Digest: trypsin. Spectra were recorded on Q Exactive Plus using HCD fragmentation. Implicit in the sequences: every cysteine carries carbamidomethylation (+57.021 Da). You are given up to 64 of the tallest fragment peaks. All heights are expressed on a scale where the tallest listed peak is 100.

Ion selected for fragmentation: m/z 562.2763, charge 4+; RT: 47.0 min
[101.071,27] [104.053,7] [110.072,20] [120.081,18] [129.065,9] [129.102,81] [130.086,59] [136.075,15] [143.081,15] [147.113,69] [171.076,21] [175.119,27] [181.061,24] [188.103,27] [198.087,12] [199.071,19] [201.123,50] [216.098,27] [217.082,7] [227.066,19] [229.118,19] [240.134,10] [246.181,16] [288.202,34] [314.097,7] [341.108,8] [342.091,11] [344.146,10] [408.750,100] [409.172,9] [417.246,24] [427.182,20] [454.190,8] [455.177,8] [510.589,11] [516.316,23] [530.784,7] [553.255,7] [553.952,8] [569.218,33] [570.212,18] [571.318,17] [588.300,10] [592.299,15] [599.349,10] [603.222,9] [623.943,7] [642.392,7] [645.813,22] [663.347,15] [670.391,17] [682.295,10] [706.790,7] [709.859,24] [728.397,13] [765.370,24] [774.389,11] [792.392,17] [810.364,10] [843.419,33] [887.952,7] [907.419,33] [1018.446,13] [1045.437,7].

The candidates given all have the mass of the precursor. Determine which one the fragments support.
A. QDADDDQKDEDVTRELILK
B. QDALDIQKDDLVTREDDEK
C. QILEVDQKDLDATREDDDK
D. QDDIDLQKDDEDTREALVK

Candidate D.

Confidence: 99%
Peak identities:
* 147.113 = y1
* 246.181 = y2
* 408.750 = y7^2
* 530.784 = y9^2
* 588.300 = y10^2
* 645.813 = y11^2
* 709.859 = y12^2
* 553.952 = y14^3
* 887.952 = y15^2
* 592.299 = y15^3
* 129.102 = y1-H2O
* 130.086 = y1-NH3
* 765.370 = y13-NH3^2
* 227.066 = b2-NH3
* 341.108 = b3-H2O
* 342.091 = b3-NH3
* 454.190 = b4-H2O
* 455.177 = b4-NH3
* 569.218 = b5-H2O
* 682.295 = b6-H2O
* 810.364 = b7-H2O
* 706.790 = b12-H2O^2
* 101.071 = a1
* 216.098 = a2
* 199.071 = internal-DT-H2O
* 201.123 = internal-DI-CO
* 217.082 = internal-DT
* 229.118 = internal-DI
* 344.146 = internal-DDI
Probable second peptide in the scan: NTDEM[Oxidation]VELR (2+), giving y1 175.119, y2 288.202, y3 417.246, y4 516.316, y5 663.347, y6 792.392, y7 907.419